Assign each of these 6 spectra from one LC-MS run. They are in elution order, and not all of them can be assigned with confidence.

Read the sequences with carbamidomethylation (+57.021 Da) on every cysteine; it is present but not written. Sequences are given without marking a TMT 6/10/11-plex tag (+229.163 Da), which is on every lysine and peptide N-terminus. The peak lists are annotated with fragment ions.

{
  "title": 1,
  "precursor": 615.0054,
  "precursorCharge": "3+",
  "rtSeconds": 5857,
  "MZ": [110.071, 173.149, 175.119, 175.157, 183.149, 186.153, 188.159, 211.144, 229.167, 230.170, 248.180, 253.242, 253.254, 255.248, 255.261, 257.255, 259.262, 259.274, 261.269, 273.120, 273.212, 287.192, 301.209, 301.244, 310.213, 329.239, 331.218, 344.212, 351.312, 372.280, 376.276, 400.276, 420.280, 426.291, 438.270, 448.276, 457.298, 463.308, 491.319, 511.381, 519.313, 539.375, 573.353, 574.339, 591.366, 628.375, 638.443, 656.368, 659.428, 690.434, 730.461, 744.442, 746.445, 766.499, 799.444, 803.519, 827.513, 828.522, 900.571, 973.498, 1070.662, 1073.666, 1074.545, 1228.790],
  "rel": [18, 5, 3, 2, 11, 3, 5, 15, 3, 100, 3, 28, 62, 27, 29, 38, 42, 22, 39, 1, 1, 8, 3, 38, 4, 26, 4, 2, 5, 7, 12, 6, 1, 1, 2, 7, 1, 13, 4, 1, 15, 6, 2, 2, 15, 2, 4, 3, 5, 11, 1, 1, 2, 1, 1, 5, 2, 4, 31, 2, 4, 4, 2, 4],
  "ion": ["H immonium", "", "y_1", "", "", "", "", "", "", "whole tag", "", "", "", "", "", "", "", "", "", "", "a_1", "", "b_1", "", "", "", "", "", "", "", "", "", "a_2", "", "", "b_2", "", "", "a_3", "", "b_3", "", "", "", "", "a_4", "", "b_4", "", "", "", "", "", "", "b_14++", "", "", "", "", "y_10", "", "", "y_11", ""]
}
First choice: AFAHITGGGLTENVAR
Match confidence: 0.60
Further peaks fit a co-eluting peptide: VPLVQSK, 2+, precursor 614.91. Ions: 376.276 (y_1), 426.291 (b_2), 463.308 (y_2), 539.375 (b_3), 591.366 (y_3), 638.443 (b_4), 690.434 (y_4), 766.499 (b_5), 803.519 (y_5), 900.571 (y_6)

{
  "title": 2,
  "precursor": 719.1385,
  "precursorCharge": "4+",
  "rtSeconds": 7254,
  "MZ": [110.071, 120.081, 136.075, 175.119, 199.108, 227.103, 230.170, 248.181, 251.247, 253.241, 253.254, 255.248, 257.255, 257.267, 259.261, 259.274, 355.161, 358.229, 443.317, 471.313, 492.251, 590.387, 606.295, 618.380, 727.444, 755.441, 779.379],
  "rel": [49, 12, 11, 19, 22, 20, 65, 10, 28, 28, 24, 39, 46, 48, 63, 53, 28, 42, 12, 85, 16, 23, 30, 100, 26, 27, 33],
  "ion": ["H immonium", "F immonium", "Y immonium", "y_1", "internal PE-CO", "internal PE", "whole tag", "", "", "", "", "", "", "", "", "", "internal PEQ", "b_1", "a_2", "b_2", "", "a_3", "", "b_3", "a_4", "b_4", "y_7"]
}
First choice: QLFHPEQLITGKEDAANNYAR
Match confidence: 0.90
PTMs: only the fixed ones | Theoretical neutral mass: 2872.5237 Da | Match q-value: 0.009

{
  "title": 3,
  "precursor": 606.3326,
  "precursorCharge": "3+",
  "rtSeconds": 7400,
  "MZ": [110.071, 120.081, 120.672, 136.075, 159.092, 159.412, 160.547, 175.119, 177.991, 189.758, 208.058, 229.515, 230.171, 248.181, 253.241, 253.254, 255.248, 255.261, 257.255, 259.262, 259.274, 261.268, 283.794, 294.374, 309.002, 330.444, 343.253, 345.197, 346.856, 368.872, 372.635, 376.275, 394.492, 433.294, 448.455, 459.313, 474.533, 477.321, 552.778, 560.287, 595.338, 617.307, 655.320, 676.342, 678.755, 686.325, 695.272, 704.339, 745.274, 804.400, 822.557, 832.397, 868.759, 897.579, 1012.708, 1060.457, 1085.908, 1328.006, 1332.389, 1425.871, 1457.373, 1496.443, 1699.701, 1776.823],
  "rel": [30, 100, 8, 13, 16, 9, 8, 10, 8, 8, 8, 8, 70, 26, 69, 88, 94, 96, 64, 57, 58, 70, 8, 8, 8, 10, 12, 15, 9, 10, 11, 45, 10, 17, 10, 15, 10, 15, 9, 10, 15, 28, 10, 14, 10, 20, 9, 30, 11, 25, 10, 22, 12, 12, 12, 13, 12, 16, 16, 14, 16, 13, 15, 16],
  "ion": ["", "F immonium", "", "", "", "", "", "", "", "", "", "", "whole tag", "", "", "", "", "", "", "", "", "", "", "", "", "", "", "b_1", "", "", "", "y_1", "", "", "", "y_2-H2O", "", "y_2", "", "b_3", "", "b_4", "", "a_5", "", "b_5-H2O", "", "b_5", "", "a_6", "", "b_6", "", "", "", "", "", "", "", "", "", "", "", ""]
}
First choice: DTNGSQFFLTTK
Match confidence: 0.90
Competing matches: DTNGSQFFITTK (0.10)
Mass alone cannot separate the I and L versions.
PTMs: only the fixed ones | Theoretical neutral mass: 1815.9773 Da | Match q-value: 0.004

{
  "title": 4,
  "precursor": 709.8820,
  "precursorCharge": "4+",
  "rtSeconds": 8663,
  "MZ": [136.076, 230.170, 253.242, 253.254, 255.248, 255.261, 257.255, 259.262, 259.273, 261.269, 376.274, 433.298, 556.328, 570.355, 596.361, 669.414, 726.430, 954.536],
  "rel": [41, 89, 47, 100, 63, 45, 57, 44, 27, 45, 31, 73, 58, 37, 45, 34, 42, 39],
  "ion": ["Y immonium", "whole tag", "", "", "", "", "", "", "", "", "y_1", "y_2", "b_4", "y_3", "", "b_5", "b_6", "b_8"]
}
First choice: TGPAIGIDLGTTYSCVGVFQHGK
Match confidence: 0.90
PTMs: only the fixed ones | Theoretical neutral mass: 2835.4995 Da | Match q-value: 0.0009

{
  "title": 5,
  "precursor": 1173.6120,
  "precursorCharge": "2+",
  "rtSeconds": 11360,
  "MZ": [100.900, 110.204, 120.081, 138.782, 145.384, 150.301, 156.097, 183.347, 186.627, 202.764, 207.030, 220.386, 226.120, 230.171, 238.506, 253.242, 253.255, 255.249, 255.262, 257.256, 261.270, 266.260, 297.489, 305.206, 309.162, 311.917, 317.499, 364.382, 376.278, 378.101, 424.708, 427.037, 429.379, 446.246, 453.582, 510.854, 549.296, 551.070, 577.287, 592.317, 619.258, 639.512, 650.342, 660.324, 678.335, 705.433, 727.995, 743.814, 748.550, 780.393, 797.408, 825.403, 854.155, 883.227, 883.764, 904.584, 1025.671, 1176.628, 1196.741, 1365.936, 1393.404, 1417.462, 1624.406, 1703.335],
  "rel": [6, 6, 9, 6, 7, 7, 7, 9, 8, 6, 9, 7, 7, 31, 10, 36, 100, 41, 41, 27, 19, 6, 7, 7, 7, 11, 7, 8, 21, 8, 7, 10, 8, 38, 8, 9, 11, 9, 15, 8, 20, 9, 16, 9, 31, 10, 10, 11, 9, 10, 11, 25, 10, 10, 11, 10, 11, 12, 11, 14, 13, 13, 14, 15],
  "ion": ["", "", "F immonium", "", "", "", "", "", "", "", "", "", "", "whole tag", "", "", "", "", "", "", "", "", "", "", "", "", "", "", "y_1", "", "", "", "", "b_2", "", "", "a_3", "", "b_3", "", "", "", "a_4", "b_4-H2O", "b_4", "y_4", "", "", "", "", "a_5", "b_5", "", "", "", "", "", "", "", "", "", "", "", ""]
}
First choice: TDMTFPAGFMDVVTIDK
Match confidence: 0.90
PTMs: only the fixed ones | Theoretical neutral mass: 2345.2053 Da | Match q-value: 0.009 | Protein match: 40S ribosomal protein S4 (MGAL_10B081526, A0A8B6FLH7)

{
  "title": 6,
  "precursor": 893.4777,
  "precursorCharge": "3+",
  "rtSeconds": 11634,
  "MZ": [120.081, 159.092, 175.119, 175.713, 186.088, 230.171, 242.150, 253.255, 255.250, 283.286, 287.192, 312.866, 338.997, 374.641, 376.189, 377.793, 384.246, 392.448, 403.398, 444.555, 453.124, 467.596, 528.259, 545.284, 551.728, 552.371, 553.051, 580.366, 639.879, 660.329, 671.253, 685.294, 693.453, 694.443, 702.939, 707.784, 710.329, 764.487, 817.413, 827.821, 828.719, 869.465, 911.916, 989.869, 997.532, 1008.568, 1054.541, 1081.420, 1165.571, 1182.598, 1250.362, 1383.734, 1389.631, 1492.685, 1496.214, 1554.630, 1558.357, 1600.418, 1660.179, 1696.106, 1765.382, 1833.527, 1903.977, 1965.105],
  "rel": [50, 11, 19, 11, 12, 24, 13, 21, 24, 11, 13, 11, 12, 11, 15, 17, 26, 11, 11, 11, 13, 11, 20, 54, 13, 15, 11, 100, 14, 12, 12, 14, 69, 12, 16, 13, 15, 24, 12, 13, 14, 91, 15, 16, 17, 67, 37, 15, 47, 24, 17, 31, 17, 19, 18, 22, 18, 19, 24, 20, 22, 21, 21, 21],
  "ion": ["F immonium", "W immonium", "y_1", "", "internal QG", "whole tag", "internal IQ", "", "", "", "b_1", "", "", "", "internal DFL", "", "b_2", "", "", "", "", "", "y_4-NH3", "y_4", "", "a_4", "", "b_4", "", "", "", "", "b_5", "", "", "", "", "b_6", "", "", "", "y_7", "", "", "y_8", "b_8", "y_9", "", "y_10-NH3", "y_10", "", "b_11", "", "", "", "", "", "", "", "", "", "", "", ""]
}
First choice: GPPVLAEDFLDIQGQPINPWSR
Match confidence: 0.99
PTMs: only the fixed ones | Theoretical neutral mass: 2677.4067 Da | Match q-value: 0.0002 | Protein match: Vacuolar proton pump subunit B (MGAL_10B038217, A0A8B6E240)

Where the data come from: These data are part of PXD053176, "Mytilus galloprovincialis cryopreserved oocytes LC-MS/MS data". The sample was sourced from Mytilus galloprovincialis. The sample: material: oocytes; multiplexed conditions: seawater control, DMSO 1.5 M, ethylene glycol 1.5 M, each cryoprotectant with flash freezing or monitored slow freezing; fraction: 6. Enzyme: trypsin. Acquisition was done on LTQ Orbitrap Elite.